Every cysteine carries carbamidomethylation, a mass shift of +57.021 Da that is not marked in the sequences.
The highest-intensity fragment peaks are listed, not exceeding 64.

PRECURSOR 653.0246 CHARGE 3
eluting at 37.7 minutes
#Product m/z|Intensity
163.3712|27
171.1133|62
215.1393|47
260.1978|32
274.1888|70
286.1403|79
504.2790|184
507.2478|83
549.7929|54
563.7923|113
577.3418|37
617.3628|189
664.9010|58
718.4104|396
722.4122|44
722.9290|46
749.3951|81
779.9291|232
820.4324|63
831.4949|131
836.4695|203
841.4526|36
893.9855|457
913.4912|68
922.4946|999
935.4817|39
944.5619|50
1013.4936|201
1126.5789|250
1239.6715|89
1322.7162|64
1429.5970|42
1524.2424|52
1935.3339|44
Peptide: IGDIDDRVELLTITEVR, probability 0.99
PTMs: none
Elemental formula: C84H145N23O30
Calculated mass: 1956.0528 Da
Precursor mass error: -0.4 ppm
Share of listed intensity explained: 86%
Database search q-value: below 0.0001
Source protein: Ribosome-binding factor A (rbfA, A0A0D8FWD9)
Location: 30-46
Interpreted peaks:
922.49	y16²⁺
893.99	y15²⁺
718.41	y6
1126.58	b10
779.93	y13²⁺
836.47	y14²⁺
1013.49	b9
617.36	y5
504.28	y4
831.49	y7
563.79	b10²⁺
1239.67	b11
507.25	b9²⁺
286.14	b3
274.19	y2
913.49	y16-H2O²⁺
171.11	b2
664.90	y11²⁺
215.14	internal LT
722.41	y12²⁺

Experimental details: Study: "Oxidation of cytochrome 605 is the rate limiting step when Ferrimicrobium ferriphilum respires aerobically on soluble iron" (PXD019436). The analysed material came from Ferrimicrobium acidiphilum DSM 19497. The sample: strain: DSM 19497; material: cells. Proteins were digested with trypsin. Mass spectrometer Orbitrap Fusion, fragmentation HCD.